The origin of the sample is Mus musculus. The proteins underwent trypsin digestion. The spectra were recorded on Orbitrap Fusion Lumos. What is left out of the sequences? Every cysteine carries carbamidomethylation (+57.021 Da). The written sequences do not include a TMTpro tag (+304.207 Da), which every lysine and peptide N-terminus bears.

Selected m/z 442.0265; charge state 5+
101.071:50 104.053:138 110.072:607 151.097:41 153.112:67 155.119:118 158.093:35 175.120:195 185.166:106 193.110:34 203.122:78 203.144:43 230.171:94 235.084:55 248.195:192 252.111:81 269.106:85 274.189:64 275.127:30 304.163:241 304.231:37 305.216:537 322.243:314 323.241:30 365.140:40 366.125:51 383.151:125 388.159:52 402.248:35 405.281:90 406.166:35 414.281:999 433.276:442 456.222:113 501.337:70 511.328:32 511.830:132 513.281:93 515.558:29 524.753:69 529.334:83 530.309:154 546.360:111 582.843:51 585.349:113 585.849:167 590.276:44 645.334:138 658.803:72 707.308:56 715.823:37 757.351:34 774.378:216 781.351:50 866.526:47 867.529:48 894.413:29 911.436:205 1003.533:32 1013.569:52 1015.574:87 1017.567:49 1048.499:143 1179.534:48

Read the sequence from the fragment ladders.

The precursor's neutral mass is 2205.096 Da, given m/z 442.0265 and charge 5+.

Reading the y ions from the C-terminus, with water plus a proton (19.018) as the start:
y1 175.120: +156.102 = R
y2 274.189: +99.069 = V
y3 402.248: +128.059 = Q
y4 530.309: +128.061 = Q
y5 645.334: +115.025 = D
y6 774.378: +129.044 = E
y7 911.436: +137.058 = H
y8 1048.499: +137.063 = H
y9 1179.534: +131.035 = M
Interval from the last y ion to the full peptide (MH+): 1026.57 = a gap, left open

b ions: N-terminus first, starting mass one proton (1.007):
b1 433.276: +432.269 = Q with the terminal +304.21
b2 546.360: +113.084 = L/I

b 546.360 plus y 1179.534 differs from the neutral mass plus two protons by 481.22 = a gap, left open

Reading, N- to C-terminus: QL{481.22}MHHEDQQVR (unresolved stretches are given as masses). L stands for leucine or isoleucine, which have the same mass.

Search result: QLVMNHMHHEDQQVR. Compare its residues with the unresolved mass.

VMNH accounts for the 481.22 gap (calc. 481.211).
The peptide's calculated mass is 2205.086 Da.

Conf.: very strong
Interpreted peaks:
* 175.120 = y1
* 274.189 = y2
* 402.248 = y3
* 530.309 = y4
* 645.334 = y5
* 774.378 = y6
* 911.436 = y7
* 456.222 = y7²⁺
* 1048.499 = y8
* 524.753 = y8²⁺
* 1179.534 = y9
* 590.276 = y9²⁺
* 658.803 = y10²⁺
* 715.823 = y11²⁺
* 781.351 = y12²⁺
* 433.276 = b1
* 546.360 = b2
* 158.093 = y1-NH3
* 513.281 = y4-NH3
* 757.351 = y6-NH3
* 894.413 = y7-NH3
* 707.308 = y11-NH3²⁺
* 529.334 = b2-NH3
* 405.281 = a1
* 252.111 = int(NH)
* 269.106 = int(HM)
* 275.127 = int(HH)
* 383.151 = int(MNH)
* 406.166 = int(HMH)
* 101.071 = immonium Q
* 104.053 = immonium M
* 110.072 = immonium H
* 305.216 = intact tag